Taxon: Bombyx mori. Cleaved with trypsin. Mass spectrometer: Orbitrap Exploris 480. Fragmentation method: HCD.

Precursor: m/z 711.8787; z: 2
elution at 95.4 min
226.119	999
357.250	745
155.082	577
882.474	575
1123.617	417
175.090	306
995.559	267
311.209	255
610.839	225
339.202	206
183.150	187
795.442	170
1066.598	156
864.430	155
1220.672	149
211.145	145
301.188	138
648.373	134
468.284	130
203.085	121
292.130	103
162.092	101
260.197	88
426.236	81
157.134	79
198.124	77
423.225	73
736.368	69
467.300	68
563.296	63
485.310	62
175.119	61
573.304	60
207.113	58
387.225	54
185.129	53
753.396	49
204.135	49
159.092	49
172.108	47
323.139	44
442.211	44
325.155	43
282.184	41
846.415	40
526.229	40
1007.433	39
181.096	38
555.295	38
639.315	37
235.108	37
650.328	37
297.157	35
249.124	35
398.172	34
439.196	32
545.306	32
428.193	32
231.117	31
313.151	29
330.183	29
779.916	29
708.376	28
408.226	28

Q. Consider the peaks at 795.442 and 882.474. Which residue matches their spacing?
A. The gap comes to 87.032. The residue that fits is serine (S), residue mass 87.032.

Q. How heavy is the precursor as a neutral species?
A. Computed: 1421.743 Da. Method: (m/z − 1.00728) × 2.

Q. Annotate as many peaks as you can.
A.
155.082  int PG
157.134  int AL-CO
175.090  a2
183.150  int PL-CO
185.129  int AL
198.124  int QP-CO
203.085  b2
207.113  int SF-CO
211.145  int PL
226.119  int QP
235.108  int SF
260.197  y2
292.130  int YQ
297.157  int APGA
339.202  int QPL
357.250  y3
398.172  int SFY
426.236  int PGALS
428.193  b5
439.196  int FYQ
467.300  y4-H2O
468.284  y4-NH3
485.310  y4
526.229  int SFYQ
573.304  int PGALSF
610.839  y11++
648.373  y5
795.442  y6
882.474  y7
995.559  y8
1066.598  y9
1123.617  y10
1220.672  y11

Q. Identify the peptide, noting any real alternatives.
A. {"MAPGALSFYQPLK": "99%"}

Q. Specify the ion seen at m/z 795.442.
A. The identity of the m/z 795.442 peak is y6: the last 6 residues (FYQPLK), charge 1+.

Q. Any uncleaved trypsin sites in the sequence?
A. Missed sites: 0.

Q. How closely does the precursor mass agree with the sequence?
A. The deviation from the calculated m/z of 711.8761 is +3.6 ppm.